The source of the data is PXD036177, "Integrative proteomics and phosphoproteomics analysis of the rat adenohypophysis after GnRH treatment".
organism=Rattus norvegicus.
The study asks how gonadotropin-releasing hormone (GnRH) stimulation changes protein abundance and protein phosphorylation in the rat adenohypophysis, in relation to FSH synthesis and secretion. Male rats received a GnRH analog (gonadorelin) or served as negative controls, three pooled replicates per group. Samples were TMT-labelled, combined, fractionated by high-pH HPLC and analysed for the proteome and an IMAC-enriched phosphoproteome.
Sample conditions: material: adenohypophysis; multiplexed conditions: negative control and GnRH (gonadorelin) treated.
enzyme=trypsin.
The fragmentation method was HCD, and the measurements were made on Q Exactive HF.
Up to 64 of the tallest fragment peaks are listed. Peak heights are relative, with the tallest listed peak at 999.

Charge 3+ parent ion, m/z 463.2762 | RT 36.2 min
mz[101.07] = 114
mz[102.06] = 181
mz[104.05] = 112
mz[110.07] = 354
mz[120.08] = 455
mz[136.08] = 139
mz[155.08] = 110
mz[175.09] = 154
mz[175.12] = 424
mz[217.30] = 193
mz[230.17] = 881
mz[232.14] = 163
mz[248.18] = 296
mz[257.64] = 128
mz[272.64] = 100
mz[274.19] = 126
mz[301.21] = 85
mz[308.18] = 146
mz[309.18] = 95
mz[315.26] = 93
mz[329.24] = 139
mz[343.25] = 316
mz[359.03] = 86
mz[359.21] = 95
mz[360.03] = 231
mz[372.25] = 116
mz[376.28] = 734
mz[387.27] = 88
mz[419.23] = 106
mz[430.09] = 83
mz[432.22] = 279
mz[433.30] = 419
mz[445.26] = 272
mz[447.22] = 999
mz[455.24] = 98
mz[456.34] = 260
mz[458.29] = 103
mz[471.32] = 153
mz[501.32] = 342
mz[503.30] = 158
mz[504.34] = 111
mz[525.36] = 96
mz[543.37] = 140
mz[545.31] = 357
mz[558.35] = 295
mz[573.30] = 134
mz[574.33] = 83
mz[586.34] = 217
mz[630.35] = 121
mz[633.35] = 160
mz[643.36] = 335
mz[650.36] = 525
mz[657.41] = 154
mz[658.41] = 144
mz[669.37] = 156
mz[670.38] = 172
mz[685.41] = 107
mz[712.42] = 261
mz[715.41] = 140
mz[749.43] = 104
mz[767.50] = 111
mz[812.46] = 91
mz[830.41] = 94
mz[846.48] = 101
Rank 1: [TMT6plex]-IISNTENLVR (confidence 99%)
PTMs: a TMT 6/10/11-plex tag on the N-terminus | Chemical formula: C57[13C]4H107N16[15N]O19 | Calculated mass: 1386.8034 Da | Precursor error: +2.4 ppm | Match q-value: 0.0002 | Observed mass: 1386.807 Da | Residues the ladder does not order: none
Annotated peaks:
ion	m/z
tag ion	230.17
y1	175.12
y4	501.32
b1	343.25
b2	456.34
imm. E	102.06
b4	657.41
b3	543.37
y2	274.19
y5	630.35
b3-H2O	525.36
a1	315.26
y3	387.27
Probable second peptide in the scan: [TMT6plex]-GC[Carbamidomethyl]PPVFNTLR, charge 3, m/z 463.92; its peaks: b2 447.22, y4 503.30, y5 650.36, y6 749.43, y7 846.48